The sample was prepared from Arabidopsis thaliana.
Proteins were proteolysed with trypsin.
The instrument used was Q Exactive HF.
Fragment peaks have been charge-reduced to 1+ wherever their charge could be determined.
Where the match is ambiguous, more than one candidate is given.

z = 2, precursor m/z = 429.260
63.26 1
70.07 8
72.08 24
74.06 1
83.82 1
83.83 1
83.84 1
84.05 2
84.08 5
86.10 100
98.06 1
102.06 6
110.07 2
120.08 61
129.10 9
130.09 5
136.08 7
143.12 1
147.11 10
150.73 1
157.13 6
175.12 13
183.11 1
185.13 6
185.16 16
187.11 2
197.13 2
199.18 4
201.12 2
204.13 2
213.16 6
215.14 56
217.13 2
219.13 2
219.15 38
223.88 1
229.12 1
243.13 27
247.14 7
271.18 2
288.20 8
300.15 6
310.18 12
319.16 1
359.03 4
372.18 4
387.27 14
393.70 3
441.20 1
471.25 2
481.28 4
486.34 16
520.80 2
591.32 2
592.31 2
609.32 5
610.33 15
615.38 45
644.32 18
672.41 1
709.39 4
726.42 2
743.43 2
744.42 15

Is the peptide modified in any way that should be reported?
No, none to report.

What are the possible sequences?
1) LEEVVLR: 95%

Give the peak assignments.
175.12 → y1
288.20 → y2
387.27 → y3
486.34 → y4
615.38 → y5
744.42 → y6
243.13 → b2
372.18 → b3
471.25 → b4
271.18 → y2-NH3
726.42 → y6-H2O
215.14 → a2
185.16 → internal-VL-CO
201.12 → internal-EV-CO
213.16 → internal-VL
229.12 → internal-EV
72.08 → immonium V
84.05 → immonium E-H2O
86.10 → immonium L/I
102.06 → immonium E

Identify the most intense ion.
You are looking at immonium L/I at m/z 86.10, which corresponds to the immonium ion of leucine or isoleucine.

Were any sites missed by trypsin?
There are none.